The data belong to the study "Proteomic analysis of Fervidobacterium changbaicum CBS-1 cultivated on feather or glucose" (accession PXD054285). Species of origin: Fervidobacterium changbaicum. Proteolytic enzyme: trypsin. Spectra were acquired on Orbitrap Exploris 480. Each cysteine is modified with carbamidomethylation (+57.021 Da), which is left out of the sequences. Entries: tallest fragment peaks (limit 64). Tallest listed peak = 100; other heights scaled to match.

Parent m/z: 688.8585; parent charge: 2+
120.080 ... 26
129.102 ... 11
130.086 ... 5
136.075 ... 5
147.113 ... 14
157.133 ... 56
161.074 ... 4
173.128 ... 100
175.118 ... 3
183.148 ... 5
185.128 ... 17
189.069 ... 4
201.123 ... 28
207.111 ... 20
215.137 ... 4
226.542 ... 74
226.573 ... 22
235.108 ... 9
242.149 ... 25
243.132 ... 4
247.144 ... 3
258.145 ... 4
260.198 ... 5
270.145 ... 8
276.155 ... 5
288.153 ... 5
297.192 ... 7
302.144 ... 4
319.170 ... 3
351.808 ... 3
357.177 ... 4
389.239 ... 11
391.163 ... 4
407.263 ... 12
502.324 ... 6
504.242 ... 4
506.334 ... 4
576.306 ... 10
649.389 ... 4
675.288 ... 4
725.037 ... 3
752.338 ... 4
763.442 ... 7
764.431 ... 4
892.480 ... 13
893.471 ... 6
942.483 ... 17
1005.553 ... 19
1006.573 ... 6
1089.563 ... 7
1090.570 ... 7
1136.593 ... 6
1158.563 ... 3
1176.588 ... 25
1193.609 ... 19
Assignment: SISFSDSFVFLK - 0.99
PTMs: none; Molecular formula: C66H97N13O19; Precursor error: +0.1 ppm; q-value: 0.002; Protein's organism: Fervidobacterium changbaicum; Precursor neutral mass: 1375.702 Da; Termini: one end was not made by the enzyme; Stretches of unproven order: S1-I2, S5-F8
Fragment ions: 147.11 -> y1, 260.20 -> y2, 407.26 -> y3, 506.33 -> y4, 942.48 -> y8, 1089.56 -> y9, 1176.59 -> y10, 201.12 -> b2, 288.15 -> b3, 129.10 -> y1-H2O, 130.09 -> y1-NH3, 1158.56 -> y10-H2O, 270.15 -> b3-H2O, 504.24 -> b5-H2O, 173.13 -> a2, 120.08 -> imm(F), 1090.57 -> y9 M+1